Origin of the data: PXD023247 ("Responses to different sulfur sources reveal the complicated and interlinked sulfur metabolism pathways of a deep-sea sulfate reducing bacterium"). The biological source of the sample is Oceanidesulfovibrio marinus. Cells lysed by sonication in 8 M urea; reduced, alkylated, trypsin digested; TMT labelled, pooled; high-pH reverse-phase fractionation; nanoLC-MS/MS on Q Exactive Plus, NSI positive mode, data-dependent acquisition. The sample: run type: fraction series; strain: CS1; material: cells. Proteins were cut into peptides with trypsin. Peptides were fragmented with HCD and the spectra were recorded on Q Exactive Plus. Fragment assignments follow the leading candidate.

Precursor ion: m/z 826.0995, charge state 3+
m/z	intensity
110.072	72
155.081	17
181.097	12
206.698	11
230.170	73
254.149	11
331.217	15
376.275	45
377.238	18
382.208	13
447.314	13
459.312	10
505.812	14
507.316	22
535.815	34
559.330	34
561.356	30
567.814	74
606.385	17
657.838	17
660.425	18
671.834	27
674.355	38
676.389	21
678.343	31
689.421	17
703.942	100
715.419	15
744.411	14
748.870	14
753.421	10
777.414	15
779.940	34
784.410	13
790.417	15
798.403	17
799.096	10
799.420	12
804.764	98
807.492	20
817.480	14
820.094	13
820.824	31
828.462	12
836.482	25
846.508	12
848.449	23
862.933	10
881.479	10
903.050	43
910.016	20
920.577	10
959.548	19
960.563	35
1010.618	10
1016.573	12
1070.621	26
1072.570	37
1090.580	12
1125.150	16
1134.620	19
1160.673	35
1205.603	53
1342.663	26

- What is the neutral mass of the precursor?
  2475.277 Da. Working: subtract the proton mass 1.00728 from the m/z, then multiply by 3.

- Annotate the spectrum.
  110.072  H immonium
230.170  intact tag
254.149  PGV internal
376.275  y1
377.238  b1
382.208  PGVQ internal
507.316  y2
535.815  y8-CH4SO++
567.814  y8++
606.385  y3
671.834  b9++
678.343  b3
689.421  y4-CH4SO
748.870  b11++
753.421  y4
777.414  b4
798.403  b12++
804.764  p-CH4SO+++
817.480  y5-CH4SO
820.094  p-H2O+++
848.449  b5
881.479  y5
1070.621  y8-CH4SO
1072.570  b7-H2O
1090.580  b7
1134.620  y8
1205.603  b8
1342.663  b9

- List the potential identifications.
  (tmt)-FWDVALEDHPGVQM(ox)VMK(tmt) (very strong)
Probable co-eluting peptide: (tmt)-TLDDLGLDK(tmt)ELFVNAK(tmt) [z=3] - y2 447.314, b3 559.330, y3 561.356, y4 660.425, b4 674.355, y5 807.492, y6 920.577